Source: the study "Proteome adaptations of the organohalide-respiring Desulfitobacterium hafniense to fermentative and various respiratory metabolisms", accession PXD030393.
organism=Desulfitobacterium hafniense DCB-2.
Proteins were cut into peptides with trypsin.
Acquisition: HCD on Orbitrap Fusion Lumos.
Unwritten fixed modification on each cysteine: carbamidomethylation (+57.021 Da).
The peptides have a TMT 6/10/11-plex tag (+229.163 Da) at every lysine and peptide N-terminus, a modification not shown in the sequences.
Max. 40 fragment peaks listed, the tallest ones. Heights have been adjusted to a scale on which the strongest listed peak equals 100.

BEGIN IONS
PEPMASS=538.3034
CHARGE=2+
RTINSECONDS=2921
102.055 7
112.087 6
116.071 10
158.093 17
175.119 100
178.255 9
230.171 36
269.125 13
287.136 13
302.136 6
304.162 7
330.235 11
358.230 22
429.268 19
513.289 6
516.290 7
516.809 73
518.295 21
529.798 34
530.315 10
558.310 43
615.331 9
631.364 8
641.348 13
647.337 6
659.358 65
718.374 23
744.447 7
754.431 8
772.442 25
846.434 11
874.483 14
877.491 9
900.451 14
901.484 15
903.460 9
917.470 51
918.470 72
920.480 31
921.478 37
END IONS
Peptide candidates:
#1 QAETLER | 99%
Modified residues: only the fixed ones | Molecular formula: C42[13C]4H79N12[15N]O16 | Precursor error: +4.7 ppm | Explained intensity: 54% | Backbone bonds with an ion: 6 of 6 | Organism: Desulfitobacterium hafniense | Neutral mass: 1074.592 Da | Order not shown by the fragments: none
Ion assignments: 102.055: immonium E | 112.087: immonium R-NH3 | 158.093: y(1)-NH3 | 175.119: y(1) | 230.171: whole tag | 287.136: y(2)-NH3 | 302.136: int(AET) | 304.162: y(2) | 330.235: a(1) | 358.230: b(1) | 429.268: b(2) | 518.295: y(4) | 530.315: a(3) | 558.310: b(3) | 631.364: a(4) | 641.348: b(4)-H2O | 647.337: y(5) | 659.358: b(4) | 718.374: y(6) | 744.447: a(5) | 754.431: b(5)-H2O | 772.442: b(5) | 901.484: b(6)